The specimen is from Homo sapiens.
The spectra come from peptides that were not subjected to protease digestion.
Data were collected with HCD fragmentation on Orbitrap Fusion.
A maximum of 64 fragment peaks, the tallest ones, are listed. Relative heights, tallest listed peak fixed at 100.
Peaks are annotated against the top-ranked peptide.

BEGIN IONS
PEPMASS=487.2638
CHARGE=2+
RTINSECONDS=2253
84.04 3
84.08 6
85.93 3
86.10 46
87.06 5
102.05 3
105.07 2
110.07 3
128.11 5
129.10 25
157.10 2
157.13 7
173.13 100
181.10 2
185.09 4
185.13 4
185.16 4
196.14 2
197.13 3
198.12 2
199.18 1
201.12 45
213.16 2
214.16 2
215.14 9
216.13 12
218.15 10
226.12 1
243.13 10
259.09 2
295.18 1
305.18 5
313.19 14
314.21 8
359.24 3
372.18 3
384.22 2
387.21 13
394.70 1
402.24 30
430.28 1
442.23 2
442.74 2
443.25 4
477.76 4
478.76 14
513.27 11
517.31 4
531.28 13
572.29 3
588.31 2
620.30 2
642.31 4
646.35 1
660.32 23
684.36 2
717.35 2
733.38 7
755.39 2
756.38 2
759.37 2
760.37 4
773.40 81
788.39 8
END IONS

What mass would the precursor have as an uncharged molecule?
The value is 972.513 Da, the product of (m/z − 1.00728) and 2.

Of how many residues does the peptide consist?
A total of 9 residues.

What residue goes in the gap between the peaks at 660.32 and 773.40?
Delta = 113.08; match: leucine or isoleucine (L/I) (residue mass 113.08).

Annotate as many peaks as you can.
218.15 (y2), 305.18 (y3), 402.24 (y4), 531.28 (y5), 660.32 (y6), 773.40 (y7), 387.21 (y7++), 201.12 (b2), 314.21 (b3), 443.25 (b4), 572.29 (b5), 756.38 (b7), 442.74 (b8++), 384.22 (y4-H2O), 513.27 (y5-H2O), 642.31 (y6-H2O), 755.39 (y7-H2O), 173.13 (a2), 157.10 (int(PS-CO)), 185.09 (int(PS)), 198.12 (int(SK-H2O)), 215.14 (int(LE-CO)), 216.13 (int(SK)), 243.13 (int(LE)), 259.09 (int(EE)), 295.18 (int(PSK-H2O)), 313.19 (int(PSK)), 372.18 (int(LEE)), 442.23 (int(EPSK)), 84.04 (E-H2O immonium), 84.08 (K-NH3 immonium), 86.10 (L/I immonium), 102.05 (E immonium)

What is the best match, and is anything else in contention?
  SILEEPSKA | 0.99
Likely interfering peptide: ALAENDARL (2+), giving 185.13 (b2), 359.24 (y3), 588.31 (y5), 717.35 (y6), 788.39 (y7)